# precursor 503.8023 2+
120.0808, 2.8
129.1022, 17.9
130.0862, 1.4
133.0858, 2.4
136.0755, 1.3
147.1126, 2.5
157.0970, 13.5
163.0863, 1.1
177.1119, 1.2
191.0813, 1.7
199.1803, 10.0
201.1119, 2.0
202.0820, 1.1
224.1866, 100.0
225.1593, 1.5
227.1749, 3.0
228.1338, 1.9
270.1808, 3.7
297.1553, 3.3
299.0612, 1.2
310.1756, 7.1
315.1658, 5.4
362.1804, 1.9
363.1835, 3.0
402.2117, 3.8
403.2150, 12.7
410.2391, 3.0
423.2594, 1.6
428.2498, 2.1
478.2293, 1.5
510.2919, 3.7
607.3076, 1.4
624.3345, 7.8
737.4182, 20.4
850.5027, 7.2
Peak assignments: 147.11 y1 +K | 310.18 y2 +Y | 423.26 y3 +L | 510.29 y4 +S | 624.33 y5 +N | 737.42 y6 +I | 850.50 y7 +I | 157.10 b1 +(carb)-L | 270.18 b2 +I | 130.09 y1-NH3 | 607.31 y5-NH3 | 129.10 a1 | 297.16 internal INS-H2O | 315.17 internal INS | 428.25 internal IINS | 478.23 internal NSLY | 136.08 imm(Y)
Candidates:
1. (carb)-LIINSLYK [0.90]
Mods: carbamylation on the N-terminus; Chemical formula: C47H79N11O13; Calculated monoisotopic mass: 1005.5859 Da; Precursor error: +4.1 ppm; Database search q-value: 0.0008; Organism: Homo sapiens; Residues whose order the peaks leave open: none

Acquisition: The sample comes from Homo sapiens. Conditions of this sample: strain: LX-2; material: hepatic stellate cells (live-cell labeling); comparison: 20 µM DP-PT probe versus 20 µM DP-PT probe plus 100 µM DP. Digest: trypsin. The measurements used Q Exactive as the mass spectrometer and HCD for fragmentation.